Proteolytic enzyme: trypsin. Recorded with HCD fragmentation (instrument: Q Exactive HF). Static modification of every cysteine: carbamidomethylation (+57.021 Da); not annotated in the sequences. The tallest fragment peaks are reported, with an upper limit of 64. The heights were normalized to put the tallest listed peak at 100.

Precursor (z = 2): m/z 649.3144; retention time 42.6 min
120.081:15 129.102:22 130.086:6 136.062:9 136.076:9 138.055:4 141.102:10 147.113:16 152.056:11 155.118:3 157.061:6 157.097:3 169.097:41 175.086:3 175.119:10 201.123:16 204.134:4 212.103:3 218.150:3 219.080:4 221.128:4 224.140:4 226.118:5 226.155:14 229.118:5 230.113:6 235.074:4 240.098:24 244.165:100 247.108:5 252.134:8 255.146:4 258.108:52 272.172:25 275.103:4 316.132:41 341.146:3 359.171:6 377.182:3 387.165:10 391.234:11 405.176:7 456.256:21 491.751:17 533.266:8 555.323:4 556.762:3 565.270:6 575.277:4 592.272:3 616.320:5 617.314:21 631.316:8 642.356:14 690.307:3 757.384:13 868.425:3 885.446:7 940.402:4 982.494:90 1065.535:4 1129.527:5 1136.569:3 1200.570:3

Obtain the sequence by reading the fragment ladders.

Neutral mass 1296.614 Da (precursor m/z 649.3144, 2+).

y-ion series, C-terminus onward, starting at 19.018 (water plus a proton):
y1 175.119: +156.101 = R
y2 272.172: +97.053 = P
y4 456.256: +184.084 = a gap that may be P + S (this step gives no order)
y5 555.323: +99.067 = V
y6 642.356: +87.033 = S
y7 757.384: +115.028 = D
y8 885.446: +128.062 = Q
y9 982.494: +97.048 = P
y10 1129.527: +147.033 = M(+15.99)
y11 1200.570: +71.043 = A
Intact peptide (MH+) less the final y ion: 97.05 = P

The b ions, taken from the N-terminus, build up from a proton (1.007):
b2 169.097: +168.090 = a gap that may be A + P (this step gives no order)
b3 316.132: +147.035 = M(+15.99)

These singly charged ions give only part of the sequence: PAM[+15.9949]PQDSV[gap 184.084]PR.

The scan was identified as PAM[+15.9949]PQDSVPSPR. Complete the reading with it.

PS accounts for the 184.084 gap (calc. 184.085).
Calculated mass 1296.613 Da; observed 1296.614 Da.

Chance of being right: 99%
Annotated peaks: 175.119 y1; 272.172 y2; 456.256 y4; 555.323 y5; 642.356 y6; 757.384 y7; 885.446 y8; 982.494 y9; 491.751 y9 2+; 1129.527 y10; 565.270 y10 2+; 1200.570 y11; 169.097 b2; 316.132 b3; 255.146 y2-NH3; 1065.535 y10-CH4SO; 533.266 y10-CH4SO 2+; 1136.569 y11-CH4SO; 592.272 y11-NH3 2+; 252.134 b3-CH4SO; 141.102 a2; 617.314 precursor-CH4SO 2+; 219.080 internal AM[+15.9949]; 226.118 internal PQ; 341.146 internal PQD